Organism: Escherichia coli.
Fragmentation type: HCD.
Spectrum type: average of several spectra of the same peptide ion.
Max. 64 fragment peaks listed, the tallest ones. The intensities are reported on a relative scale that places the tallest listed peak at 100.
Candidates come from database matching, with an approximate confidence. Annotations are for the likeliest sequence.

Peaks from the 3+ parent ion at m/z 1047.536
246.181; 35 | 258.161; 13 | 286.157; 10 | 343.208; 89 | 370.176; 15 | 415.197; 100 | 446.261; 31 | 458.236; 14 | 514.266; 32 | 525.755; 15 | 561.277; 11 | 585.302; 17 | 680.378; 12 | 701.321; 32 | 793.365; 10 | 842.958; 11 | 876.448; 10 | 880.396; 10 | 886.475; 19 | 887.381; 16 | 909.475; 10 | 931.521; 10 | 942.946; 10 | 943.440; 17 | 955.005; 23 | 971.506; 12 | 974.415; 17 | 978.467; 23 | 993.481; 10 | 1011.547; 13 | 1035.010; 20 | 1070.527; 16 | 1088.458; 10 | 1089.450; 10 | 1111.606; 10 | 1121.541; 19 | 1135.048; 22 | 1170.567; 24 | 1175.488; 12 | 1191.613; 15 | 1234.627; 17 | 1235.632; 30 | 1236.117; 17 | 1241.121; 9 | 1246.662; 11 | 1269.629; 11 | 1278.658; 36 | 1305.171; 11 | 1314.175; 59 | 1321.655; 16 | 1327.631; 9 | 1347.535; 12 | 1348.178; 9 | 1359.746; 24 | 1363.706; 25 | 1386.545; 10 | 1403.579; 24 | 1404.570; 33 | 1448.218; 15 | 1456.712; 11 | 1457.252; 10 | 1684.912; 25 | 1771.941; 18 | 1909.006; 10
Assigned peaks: y2 +VK (246.181) | y4 +AE (446.261) | y8 (931.521) | y11 +SVE (1246.662) | y12 +L (1359.746) | y12(2+) (680.378) | y15 +PID (1684.912) | y15(2+) (842.958) | y16 +S (1771.941) | y16(2+) (886.475) | y17 +H (1909.006) | y17(2+) (955.005) | y18(2+) +L (1011.547) | y20(2+) +SL (1111.606) | y21(2+) +C[Carbamidomethyl] (1191.613) | y23(2+) +SS (1278.658) | y24(2+) +A (1314.175) | y25(2+) +V (1363.706) | y25(3+) (909.475) | y26(3+) +W (971.506) | b3 +DLW (415.197) | b4 +V (514.266) | b5 +A (585.302) | b24(2+) (1348.178) | b26(2+) +AE (1448.218) | y24-H2O(2+) (1305.171) | WV-CO internal (258.161) | WV internal (286.157)
Match: DLWVASSC[Carbamidomethyl]SLLHSPIDLSVETRLDAEVK, probability 99%
PTMs: carbamidomethylation on C8
Chemical formula: C137H222N36O46S
Theoretical neutral mass: 3139.5860 Da
Matched intensity: 49%
Bond coverage: 15 of 27
Residues the ladder does not order: D1-L2, S9-L10, P14-D16, S18-E20, T21-D24, A25-E26, V27-K28